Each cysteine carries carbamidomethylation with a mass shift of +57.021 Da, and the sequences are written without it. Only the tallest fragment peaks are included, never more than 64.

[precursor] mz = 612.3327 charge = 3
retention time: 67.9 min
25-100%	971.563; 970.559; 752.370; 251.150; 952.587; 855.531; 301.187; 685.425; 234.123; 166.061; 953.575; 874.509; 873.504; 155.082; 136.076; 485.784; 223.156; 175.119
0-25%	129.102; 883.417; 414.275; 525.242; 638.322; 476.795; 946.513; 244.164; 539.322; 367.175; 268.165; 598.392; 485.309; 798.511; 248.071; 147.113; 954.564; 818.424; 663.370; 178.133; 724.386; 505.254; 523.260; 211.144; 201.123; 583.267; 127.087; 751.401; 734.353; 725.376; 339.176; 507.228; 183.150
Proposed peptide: SAAHGTLNMPGLSLAIGPK [99%]
Monoisotopic mass: 1833.9771 Da; Explained intensity: 42%; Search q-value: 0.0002; Measured neutral mass: 1833.976 Da; Order not shown by the fragments: S1-H4, G5-T6
Ions assigned:
m/z 147.11: y1
m/z 244.16: y2
m/z 301.19: y3
m/z 414.28: y4
m/z 485.31: y5
m/z 598.39: y6
m/z 685.43: y7
m/z 798.51: y8
m/z 855.53: y9
m/z 952.59: y10
m/z 476.80: y10²⁺
m/z 367.18: b4
m/z 525.24: b6
m/z 638.32: b7
m/z 752.37: b8
m/z 883.42: b9
m/z 129.10: y1-H2O
m/z 507.23: b6-H2O
m/z 734.35: b8-H2O
m/z 339.18: a4
m/z 268.17: int PGL
m/z 539.32: int PGLSLA

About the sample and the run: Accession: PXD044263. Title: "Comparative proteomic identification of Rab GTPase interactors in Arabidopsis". Sample organism: Arabidopsis thaliana. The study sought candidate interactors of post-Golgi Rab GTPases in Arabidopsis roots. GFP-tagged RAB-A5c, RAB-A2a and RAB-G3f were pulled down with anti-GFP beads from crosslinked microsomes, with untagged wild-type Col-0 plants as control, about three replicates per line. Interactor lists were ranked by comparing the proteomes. Recorded for this sample: strain: Col-0; material: roots; treatment: naphthyl acetic acid; dose: 5 µM; time: 3 days after treatment (17 days growth); medium: 0.3x Murashige and Skoog, 1% sucrose, liquid; extract: anti-GFP co-immunoprecipitation of crosslinked microsomes. Digestion was done with trypsin. The instrument used was Q Exactive.